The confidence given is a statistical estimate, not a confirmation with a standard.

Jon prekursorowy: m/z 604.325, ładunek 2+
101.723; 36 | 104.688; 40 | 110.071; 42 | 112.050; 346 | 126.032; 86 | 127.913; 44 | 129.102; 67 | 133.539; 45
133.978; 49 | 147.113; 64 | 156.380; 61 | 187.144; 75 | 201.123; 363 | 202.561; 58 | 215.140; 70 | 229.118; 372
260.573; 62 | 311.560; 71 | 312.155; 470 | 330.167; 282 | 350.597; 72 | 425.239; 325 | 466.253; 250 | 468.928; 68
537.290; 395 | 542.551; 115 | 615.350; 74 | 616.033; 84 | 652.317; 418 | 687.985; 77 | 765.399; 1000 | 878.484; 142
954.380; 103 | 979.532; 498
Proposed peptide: DITIIDAPGHR
Probability: 99%
Chemical formula: C52H86N16O17; Monoisotopic mass: 1206.6357 Da; Explained intensity: 74%; Backbone bonds with an ion: 6 of 10; Observed mass: 1206.635 Da; Residues the ladder does not order: D1-I2, P8-R11
Peak identities:
101.723; 36 n/a | 104.688; 40 n/a | 110.071; 42 immonium H | 112.050; 346 n/a | 126.032; 86 n/a | 127.913; 44 n/a | 129.102; 67 n/a | 133.539; 45 n/a
133.978; 49 n/a | 147.113; 64 n/a | 156.380; 61 n/a | 187.144; 75 internal IT-CO | 201.123; 363 a2 | 202.561; 58 n/a | 215.140; 70 internal IT | 229.118; 372 b2
260.573; 62 n/a | 311.560; 71 n/a | 312.155; 470 b3-H2O | 330.167; 282 b3 | 350.597; 72 n/a | 425.239; 325 b4-H2O | 466.253; 250 y4 | 468.928; 68 n/a
537.290; 395 y5 | 542.551; 115 n/a | 615.350; 74 n/a | 616.033; 84 n/a | 652.317; 418 y6 | 687.985; 77 n/a | 765.399; 1000 y7 | 878.484; 142 y8
954.380; 103 n/a | 979.532; 498 y9

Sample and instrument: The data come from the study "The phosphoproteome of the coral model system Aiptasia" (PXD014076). The sample was sourced from Exaiptasia diaphana. Recorded for this sample: material: whole anemones; extract: TiO2 phosphopeptide enrichment after high pH fractionation. Proteolysis was carried out with trypsin. The software merged each recognised isotope cluster into one peak at charge 1.